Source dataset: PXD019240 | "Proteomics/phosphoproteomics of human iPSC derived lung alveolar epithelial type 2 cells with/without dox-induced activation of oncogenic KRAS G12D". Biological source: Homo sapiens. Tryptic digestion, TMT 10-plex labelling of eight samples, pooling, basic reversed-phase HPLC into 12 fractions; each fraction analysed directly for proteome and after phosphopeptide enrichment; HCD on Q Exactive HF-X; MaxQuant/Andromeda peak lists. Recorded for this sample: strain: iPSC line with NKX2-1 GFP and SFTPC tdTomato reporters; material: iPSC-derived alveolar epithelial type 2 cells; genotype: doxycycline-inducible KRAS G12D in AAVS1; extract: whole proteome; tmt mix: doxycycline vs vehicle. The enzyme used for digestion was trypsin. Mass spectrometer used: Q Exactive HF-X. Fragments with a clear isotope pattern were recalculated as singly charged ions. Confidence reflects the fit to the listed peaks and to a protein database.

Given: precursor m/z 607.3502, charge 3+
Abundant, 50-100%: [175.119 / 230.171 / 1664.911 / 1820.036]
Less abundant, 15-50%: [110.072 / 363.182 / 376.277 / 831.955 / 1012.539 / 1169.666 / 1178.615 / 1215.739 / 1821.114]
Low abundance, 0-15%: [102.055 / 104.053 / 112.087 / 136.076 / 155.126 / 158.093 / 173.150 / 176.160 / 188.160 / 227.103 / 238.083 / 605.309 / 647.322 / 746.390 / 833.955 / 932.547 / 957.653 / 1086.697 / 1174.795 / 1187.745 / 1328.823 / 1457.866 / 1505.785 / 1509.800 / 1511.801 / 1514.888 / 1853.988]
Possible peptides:
1) K[+229.1629]K[+229.1629]LEEELEGMR, 75%
2) [+229.1629]-KK[+229.1629]LEEELEGMR, 10%
The site of the modification is ambiguous.
Protein match: Desmoplakin (DSP, P15924); Organism: Homo sapiens; Measured neutral mass: 1819.029 Da
Annotation under the best match:
- 175.119: y1+
- 363.182: y3+
- 605.309: y5+
- 957.653: b4+
- 1086.697: b5+
- 1215.739: b6+
- 1328.823: b7+
- 1457.866: b8+
- 1514.888: b9+
- 158.093: y1-NH3+
- 1187.745: a6+
- 1820.036: precursor+
- 102.055: imm. E
- 104.053: imm. M
- 112.087: imm. R-NH3
- 230.171: intact tag